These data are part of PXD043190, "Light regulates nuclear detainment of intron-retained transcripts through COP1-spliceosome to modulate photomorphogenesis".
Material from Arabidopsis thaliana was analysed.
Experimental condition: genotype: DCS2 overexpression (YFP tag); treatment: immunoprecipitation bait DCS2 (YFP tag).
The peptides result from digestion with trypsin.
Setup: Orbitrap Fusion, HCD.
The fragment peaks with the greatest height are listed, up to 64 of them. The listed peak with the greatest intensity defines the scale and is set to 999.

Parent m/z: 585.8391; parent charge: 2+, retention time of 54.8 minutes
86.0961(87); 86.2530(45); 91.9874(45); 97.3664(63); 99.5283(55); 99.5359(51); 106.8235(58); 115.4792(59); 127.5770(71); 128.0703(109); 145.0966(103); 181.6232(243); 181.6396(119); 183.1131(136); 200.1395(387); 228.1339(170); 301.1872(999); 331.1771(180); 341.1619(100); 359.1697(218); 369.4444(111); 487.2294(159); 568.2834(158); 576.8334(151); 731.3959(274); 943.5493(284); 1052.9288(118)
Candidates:
  QVLVTDTIPGK (55%)
  something unlisted (45%)
Neutral mass: 1169.664 Da
Interpreted peaks: Imm-L/I = 86.0961; a2 = 200.1395; b2 = 228.1339; y3 = 301.1872; prec-H2O²⁺ = 576.8334; y7 = 731.3959; y9 = 943.5493